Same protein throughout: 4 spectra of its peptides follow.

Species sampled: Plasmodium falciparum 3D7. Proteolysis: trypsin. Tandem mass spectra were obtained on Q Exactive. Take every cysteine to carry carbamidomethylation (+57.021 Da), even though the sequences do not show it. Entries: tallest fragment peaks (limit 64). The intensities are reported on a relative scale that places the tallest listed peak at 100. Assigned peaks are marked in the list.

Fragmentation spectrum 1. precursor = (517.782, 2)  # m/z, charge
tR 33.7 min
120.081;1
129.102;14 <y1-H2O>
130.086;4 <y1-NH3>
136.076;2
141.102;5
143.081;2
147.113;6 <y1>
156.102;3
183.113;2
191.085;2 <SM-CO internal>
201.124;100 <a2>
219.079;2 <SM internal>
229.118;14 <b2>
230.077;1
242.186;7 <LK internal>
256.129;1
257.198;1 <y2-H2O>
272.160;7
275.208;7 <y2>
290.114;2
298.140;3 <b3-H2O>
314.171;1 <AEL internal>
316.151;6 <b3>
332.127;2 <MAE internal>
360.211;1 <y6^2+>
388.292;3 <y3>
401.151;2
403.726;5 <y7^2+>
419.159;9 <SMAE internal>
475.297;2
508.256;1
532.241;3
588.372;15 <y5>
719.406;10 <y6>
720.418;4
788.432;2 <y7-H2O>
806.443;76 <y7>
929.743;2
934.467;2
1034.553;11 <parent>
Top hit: DISMAELKK
ID confidence: confident, 99%
Runners-up: nothing close

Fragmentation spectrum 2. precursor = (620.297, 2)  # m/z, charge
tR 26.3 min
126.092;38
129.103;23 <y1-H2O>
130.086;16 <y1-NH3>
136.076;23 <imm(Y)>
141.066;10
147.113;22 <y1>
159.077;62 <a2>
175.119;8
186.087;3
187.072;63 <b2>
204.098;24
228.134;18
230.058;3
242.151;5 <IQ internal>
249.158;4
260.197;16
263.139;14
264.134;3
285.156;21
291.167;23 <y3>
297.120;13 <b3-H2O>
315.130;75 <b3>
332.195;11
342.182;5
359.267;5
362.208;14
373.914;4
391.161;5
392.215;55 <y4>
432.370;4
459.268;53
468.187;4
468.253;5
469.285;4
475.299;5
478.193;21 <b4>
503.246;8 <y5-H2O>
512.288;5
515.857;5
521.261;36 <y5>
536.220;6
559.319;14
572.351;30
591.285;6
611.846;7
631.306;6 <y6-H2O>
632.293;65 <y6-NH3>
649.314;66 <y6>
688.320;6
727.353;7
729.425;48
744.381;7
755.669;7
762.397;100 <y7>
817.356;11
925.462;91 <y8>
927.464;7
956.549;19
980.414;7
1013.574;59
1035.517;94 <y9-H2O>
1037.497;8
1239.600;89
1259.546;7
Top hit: DAQYIQETGSK
ID confidence: confident, 99%
Runners-up: nothing close

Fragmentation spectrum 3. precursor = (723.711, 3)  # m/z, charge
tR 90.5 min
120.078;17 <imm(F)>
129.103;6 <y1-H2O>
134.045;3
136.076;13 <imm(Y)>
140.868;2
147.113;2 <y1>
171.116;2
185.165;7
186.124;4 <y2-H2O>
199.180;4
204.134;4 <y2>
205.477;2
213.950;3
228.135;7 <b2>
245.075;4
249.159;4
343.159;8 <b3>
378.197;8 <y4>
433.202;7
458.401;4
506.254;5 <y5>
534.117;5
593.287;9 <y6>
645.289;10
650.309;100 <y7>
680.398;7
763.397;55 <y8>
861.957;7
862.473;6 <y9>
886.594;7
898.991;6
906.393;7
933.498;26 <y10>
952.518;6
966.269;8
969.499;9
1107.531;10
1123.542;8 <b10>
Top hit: LNDLGFSYNVIAVLGSQSSGK
ID confidence: confident, 99%
Runners-up: nothing close

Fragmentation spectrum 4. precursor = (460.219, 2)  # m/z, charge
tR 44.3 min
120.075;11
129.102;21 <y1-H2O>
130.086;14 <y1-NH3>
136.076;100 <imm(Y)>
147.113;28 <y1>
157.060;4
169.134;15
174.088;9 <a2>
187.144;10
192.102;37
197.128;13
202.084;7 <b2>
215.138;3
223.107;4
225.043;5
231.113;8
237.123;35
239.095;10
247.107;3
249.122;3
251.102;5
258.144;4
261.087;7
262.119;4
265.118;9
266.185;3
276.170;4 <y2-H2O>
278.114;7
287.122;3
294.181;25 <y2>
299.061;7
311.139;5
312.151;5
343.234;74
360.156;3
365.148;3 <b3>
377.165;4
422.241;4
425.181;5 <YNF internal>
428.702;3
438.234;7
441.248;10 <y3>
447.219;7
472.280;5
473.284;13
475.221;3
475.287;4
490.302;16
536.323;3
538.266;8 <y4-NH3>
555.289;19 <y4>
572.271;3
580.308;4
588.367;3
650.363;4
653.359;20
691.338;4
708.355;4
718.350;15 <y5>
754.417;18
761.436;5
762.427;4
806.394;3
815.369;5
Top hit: NSYNFFK
ID confidence: confident, 98%
Runners-up: nothing close

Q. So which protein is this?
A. Protein SEY1 homolog (SEY1, Q8ILT5).

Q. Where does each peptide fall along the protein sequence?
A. LNDLGFSYNVIAVLGSQSSGK (30-50), DISMAELKK (769-777), DAQYIQETGSK (833-843), NSYNFFK (914-920).

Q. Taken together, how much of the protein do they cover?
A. The peptides cover 48 of the 937 residues, i.e. 5%.